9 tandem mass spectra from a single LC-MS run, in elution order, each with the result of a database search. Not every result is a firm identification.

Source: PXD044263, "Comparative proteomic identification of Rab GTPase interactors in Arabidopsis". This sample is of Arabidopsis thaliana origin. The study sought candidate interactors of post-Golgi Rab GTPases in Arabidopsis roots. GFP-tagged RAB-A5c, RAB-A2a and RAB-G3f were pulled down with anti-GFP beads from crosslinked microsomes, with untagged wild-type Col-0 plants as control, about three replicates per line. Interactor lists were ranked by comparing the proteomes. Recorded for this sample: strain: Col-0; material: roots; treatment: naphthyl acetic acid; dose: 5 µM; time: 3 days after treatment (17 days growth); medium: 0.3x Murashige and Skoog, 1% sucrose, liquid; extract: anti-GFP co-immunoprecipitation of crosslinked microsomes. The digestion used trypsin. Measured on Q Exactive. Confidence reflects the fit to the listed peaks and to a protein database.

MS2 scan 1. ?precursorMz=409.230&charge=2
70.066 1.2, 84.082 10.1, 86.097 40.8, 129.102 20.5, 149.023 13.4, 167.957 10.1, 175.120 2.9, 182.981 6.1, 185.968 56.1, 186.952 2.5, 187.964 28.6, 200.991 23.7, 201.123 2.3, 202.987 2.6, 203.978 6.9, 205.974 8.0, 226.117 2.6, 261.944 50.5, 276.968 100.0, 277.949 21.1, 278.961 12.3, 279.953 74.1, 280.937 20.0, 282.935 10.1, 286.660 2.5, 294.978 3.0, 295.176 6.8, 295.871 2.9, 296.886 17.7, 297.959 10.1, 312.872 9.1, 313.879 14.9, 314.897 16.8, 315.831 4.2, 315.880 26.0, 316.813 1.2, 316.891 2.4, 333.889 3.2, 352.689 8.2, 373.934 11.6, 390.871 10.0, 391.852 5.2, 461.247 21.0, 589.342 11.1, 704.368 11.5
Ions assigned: 175.120 -> y1; 461.247 -> y4; 589.342 -> y5; 295.176 -> y5^2+; 704.368 -> y6; 352.689 -> y6^2+; 286.660 -> y5-17^2+; 201.123 -> a2; 84.082 -> immonium K-17; 86.097 -> immonium L/I
Ranking:
1. IDKGQTR [0.65]
2. anything else [0.35]

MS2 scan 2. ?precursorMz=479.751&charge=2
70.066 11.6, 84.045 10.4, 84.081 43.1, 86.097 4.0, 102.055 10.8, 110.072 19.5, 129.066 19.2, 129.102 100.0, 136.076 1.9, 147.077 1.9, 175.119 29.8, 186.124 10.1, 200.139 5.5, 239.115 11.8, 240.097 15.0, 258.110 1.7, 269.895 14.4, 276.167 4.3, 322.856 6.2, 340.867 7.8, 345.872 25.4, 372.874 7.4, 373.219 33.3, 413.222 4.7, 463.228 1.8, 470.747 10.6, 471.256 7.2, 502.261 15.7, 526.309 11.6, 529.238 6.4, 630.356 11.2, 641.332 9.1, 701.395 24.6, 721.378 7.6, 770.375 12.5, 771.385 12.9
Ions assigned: 175.119 -> y1; 276.167 -> y2; 373.219 -> y3; 502.261 -> y4; 630.356 -> y5; 701.395 -> y6; 258.110 -> b2; 240.097 -> b2-18; 102.055 -> a1; 470.747 -> p-18^2+; 70.066 -> immonium P; 84.045 -> immonium E-18; 84.081 -> immonium K-17
Ranking:
1. EQAKEPTR [0.98]
Residues whose order the peaks leave open: E1-Q2
Probable co-eluting peptide: GKEDIHTR, charge 2, m/z 478.25; its peaks: 186.124 -> b2; 413.222 -> y3; 526.309 -> y4; 641.332 -> y5; 770.375 -> y6

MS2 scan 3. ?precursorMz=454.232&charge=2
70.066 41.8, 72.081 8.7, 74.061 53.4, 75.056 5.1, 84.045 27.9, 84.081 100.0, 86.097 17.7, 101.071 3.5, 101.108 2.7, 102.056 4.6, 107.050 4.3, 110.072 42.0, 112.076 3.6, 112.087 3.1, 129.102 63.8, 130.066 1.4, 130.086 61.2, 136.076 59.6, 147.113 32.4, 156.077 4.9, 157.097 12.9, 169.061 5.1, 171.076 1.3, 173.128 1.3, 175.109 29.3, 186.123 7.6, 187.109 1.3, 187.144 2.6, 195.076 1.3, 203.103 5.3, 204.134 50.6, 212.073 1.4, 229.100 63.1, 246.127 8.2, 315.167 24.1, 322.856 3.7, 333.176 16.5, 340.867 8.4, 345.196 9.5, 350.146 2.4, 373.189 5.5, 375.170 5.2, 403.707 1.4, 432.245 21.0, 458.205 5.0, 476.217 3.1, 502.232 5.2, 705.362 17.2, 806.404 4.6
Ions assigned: no ion series assigned
Ranking: no reliable match

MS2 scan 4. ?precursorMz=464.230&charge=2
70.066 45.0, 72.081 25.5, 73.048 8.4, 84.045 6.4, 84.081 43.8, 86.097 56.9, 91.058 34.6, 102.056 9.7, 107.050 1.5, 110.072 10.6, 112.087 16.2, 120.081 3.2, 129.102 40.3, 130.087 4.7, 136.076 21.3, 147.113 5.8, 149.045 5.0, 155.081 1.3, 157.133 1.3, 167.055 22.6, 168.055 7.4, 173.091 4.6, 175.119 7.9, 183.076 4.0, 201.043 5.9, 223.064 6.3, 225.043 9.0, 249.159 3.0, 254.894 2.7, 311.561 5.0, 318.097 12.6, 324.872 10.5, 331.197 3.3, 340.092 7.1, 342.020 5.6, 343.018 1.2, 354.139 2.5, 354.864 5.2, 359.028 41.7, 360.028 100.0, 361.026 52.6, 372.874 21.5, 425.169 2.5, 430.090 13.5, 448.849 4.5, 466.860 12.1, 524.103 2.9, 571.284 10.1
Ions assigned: no ion series assigned
Ranking: no confident match

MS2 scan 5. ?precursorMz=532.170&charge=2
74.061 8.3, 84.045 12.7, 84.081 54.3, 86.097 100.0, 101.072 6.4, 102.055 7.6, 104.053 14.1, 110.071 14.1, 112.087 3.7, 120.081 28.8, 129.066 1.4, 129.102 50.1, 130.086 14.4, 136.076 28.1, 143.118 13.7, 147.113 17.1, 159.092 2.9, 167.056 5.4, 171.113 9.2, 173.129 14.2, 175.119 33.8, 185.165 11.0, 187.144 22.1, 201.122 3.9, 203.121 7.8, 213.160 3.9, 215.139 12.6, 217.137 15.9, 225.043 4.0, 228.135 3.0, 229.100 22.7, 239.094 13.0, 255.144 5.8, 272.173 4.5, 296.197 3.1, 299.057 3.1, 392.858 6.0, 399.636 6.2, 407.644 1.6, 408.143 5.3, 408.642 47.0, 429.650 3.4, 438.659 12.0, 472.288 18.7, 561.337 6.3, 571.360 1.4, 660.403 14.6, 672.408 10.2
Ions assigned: no ion series assigned
Ranking: not identified

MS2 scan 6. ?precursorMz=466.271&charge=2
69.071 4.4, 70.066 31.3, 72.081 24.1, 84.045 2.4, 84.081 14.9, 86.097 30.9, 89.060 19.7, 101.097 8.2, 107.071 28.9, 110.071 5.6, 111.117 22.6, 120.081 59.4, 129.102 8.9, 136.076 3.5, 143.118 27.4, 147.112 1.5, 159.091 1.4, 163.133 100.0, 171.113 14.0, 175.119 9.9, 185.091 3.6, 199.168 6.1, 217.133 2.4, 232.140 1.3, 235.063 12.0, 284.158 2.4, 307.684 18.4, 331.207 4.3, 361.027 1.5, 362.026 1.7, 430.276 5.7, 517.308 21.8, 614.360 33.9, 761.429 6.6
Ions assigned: no ion series assigned
Ranking: no confident match

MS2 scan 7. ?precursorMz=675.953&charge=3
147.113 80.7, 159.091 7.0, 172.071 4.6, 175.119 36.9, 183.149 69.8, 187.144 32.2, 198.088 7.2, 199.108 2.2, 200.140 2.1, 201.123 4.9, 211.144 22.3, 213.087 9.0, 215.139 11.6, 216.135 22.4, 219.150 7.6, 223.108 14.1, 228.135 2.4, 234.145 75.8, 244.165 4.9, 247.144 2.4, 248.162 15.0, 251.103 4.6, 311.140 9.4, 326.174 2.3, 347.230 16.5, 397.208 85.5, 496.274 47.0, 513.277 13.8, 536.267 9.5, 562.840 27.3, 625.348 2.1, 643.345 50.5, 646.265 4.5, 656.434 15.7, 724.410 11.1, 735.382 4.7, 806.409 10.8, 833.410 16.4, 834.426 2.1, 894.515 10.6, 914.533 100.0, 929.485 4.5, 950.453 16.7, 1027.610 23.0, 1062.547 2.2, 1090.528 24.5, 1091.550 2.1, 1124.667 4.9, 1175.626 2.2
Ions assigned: no ion series assigned
Ranking: unidentified

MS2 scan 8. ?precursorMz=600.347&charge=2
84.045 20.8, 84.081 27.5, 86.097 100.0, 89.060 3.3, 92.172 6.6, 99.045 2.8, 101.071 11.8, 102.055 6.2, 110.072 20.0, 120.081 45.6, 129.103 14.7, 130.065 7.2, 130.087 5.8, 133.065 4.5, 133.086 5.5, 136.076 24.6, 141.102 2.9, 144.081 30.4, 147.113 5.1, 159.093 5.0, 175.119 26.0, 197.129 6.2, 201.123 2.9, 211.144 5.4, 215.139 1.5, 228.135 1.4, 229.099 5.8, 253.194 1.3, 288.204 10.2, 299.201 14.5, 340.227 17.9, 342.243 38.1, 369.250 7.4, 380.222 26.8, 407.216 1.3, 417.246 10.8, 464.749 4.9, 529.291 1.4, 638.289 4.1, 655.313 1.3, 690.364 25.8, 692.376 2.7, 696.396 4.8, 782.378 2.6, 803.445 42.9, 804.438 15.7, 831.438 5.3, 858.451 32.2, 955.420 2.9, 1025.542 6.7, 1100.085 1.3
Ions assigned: no ion series assigned
Ranking: none found

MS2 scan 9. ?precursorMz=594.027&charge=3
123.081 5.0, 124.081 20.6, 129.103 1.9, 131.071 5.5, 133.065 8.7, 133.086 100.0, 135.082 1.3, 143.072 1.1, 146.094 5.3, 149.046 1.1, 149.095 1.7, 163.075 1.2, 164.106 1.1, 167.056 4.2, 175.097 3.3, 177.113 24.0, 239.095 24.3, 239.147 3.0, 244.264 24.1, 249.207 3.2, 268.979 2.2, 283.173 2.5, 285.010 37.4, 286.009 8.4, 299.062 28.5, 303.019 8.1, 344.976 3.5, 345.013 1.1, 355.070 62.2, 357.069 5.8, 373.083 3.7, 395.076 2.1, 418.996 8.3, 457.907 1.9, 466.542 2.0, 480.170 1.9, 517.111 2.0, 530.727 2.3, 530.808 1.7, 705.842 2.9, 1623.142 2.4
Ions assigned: no ion series assigned
Ranking: no reliable match